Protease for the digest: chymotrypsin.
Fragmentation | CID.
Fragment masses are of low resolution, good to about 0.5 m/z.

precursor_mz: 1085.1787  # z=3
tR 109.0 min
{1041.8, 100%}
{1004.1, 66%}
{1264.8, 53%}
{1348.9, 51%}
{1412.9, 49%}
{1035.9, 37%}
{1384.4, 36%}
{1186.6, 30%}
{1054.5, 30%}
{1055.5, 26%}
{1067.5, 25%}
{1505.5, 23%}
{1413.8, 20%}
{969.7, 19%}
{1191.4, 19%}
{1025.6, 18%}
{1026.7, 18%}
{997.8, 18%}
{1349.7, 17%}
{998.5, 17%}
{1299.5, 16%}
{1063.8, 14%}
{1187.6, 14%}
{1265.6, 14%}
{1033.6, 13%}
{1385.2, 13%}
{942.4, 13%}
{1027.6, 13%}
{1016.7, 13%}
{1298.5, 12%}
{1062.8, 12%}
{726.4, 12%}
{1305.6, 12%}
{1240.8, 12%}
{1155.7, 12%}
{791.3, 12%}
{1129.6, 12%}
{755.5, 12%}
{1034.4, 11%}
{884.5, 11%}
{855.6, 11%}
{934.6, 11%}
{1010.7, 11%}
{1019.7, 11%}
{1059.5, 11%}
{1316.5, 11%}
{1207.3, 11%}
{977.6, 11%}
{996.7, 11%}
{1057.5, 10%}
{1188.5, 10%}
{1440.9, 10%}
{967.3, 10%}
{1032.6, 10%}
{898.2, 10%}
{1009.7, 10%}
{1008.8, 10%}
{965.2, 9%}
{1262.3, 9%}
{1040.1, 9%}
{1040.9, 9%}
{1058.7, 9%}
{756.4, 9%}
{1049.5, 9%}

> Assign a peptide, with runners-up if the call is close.
MGANIASEVADEKFC[Carbamidomethyl]ETTIGC[Carbamidomethyl]KDPAQGQLL - confident, 99%

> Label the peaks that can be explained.
726.4 = y(7)+; 969.7 = y(9)+ or y(17)++; 1004.1 = b(28)+++; 1033.6 = y(18)++; 1041.8 = y(29)+++ or b(29)+++; 1059.5 = b(11)+; 1129.6 = y(10)+; 1155.7 = y(20)++; 1186.6 = y(11)+; 1187.6 = y(11)+ 13C; 1191.4 = y(21)++; 1207.3 = b(22)++; 1240.8 = y(22)++; 1264.8 = b(23)++; 1348.9 = y(24)++ or b(25)++; 1384.4 = y(25)++; 1412.9 = b(26)++; 1440.9 = y(26)++; 1505.5 = b(28)++

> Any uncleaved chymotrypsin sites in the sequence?
Total missed: 2 (after F14 and L29).

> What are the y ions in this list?
y7, y10, y11, y18, y20, y21, y22, y25 and y26.